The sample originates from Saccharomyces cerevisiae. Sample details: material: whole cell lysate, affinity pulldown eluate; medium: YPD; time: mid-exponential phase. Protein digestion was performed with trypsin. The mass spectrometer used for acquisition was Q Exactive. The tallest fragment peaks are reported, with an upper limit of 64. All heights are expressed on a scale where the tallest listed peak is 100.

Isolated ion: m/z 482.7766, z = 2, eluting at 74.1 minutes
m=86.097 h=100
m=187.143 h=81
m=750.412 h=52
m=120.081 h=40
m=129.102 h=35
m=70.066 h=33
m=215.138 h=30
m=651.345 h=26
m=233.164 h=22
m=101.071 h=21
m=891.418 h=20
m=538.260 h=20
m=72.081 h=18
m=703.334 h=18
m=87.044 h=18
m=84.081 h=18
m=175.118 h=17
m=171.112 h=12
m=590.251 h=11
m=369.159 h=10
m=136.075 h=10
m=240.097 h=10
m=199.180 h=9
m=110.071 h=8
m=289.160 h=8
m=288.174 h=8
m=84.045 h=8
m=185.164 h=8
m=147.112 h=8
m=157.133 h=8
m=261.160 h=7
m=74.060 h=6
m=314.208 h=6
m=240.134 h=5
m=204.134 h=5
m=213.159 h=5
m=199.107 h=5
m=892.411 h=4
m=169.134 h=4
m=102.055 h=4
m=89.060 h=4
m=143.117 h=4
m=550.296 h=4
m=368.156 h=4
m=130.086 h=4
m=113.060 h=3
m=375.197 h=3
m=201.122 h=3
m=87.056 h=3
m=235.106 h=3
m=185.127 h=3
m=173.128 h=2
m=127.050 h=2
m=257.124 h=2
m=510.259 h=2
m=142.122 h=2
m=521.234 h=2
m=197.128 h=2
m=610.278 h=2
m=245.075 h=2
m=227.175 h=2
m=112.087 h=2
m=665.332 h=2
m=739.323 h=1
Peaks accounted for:
y1 +R 175.118
y3 +AE 375.197
y4 +Y 538.260
y5 +L 651.345
y6 +V 750.412
b2 +TI 215.138
b3 +V 314.208
y4-NH3 521.234
b2-H2O 197.128
a1 74.060
a2 187.143
internal IV-CO 185.164
internal IV 213.159
internal YA 235.106
imm V 72.081
imm E-H2O 84.045
imm L/I 86.097
imm E 102.055
imm R-NH3 112.087
imm Y 136.075
Match: TIVLYAER
Est. probability: 98%
Could also be: n/a
Mods: none; Elemental formula: C44H73N11O13; Bond coverage: 5 of 7; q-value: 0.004; Source protein: Small ribosomal subunit protein uS3 (RPS3, P05750); Measured neutral mass: 963.539 Da; Order not shown by the fragments: T1-I2, A6-E7